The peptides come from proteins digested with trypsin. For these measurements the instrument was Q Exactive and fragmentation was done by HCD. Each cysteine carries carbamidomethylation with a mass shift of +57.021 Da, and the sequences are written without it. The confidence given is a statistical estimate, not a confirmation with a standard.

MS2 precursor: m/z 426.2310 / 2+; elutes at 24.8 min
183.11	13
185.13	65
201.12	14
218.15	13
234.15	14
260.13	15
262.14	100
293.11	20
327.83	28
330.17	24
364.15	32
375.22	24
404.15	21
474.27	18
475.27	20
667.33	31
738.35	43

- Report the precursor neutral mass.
  First m/z − 1.00728, then × 2: 850.447 Da.

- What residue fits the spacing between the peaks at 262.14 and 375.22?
  The gap amounts to 113.08; the matching residue is leucine or isoleucine (L/I) at residue mass 113.08.

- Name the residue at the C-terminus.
  K, lysine.

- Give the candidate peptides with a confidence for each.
  LAEYLDK
Match confidence: very likely

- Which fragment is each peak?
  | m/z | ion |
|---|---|
| 185.13 | b2 |
| 262.14 | y2 |
| 293.11 | internal-EY |
| 364.15 | internal-AEY |
| 375.22 | y3 |
| 667.33 | y5 |

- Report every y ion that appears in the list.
  y2, y3 and y5.